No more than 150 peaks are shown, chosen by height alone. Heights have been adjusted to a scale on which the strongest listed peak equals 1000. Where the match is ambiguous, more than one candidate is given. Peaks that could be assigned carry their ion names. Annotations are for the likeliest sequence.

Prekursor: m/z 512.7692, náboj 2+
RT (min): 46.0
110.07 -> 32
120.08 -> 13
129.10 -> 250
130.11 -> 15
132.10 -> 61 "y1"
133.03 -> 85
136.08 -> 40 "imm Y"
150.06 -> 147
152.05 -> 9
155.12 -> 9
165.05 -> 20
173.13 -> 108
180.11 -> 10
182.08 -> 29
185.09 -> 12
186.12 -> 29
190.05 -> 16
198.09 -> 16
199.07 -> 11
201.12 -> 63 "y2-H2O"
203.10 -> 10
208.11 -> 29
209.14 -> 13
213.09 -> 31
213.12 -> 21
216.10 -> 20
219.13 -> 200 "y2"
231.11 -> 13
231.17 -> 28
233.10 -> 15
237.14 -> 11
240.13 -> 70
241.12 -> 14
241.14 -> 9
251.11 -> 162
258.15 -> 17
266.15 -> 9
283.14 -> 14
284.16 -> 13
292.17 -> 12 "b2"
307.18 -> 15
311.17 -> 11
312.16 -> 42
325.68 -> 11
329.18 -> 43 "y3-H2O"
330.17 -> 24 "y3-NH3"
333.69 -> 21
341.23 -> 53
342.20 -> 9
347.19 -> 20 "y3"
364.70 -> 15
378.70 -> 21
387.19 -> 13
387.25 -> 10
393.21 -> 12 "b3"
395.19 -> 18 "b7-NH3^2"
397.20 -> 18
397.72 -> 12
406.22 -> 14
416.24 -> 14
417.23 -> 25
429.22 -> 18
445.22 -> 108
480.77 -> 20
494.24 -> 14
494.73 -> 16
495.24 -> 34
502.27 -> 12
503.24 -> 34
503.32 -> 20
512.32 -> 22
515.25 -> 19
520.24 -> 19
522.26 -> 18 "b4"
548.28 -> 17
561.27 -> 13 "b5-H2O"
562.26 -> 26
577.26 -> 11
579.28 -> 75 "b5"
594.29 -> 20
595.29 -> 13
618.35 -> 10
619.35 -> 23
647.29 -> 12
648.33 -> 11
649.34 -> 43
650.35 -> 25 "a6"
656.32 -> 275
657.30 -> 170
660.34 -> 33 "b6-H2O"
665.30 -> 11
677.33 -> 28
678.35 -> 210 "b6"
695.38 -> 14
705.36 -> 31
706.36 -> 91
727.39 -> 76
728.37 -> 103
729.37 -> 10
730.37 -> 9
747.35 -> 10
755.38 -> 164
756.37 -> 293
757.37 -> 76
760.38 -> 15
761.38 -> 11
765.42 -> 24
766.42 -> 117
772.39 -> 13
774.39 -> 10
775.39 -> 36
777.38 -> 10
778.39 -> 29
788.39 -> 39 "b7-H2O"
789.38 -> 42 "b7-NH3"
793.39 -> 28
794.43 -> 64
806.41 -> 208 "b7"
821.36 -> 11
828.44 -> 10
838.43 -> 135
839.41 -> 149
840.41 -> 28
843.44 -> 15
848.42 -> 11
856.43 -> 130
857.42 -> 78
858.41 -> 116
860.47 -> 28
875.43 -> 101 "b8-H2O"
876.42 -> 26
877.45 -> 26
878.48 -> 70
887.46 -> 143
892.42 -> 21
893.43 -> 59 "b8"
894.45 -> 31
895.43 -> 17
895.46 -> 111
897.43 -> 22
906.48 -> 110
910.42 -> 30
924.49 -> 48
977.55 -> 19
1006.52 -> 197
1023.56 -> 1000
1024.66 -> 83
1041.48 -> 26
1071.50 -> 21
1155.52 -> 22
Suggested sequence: KYTEGVQSL
Confidence: 0.99
Also possible: none
Formula: C45H73N11O16 | Precursor error: +0.2 ppm | Backbone bonds with an ion: 7 of 8 | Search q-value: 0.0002 | Organism: Homo sapiens | Measured neutral mass: 1023.524 Da | Order taken from the database: K1-Y2
Apparently also in the isolation window: KEFDGKSLV, charge 2, m/z 511.78; its peaks: y2 231.17, b2 258.15, y5 503.32, b4 520.24, b5 577.26, y6 618.35, b6 705.36, y7 765.42

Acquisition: The sample comes from Homo sapiens. Sample conditions: material: primary tumor tissue (large intestine); clinical group: colorectal adenocarcinoma; extract: HLA class I peptides (W6/32 immunoprecipitation). Data were acquired on peptides that had not been treated with a protease. Spectra were acquired on Orbitrap Ascend.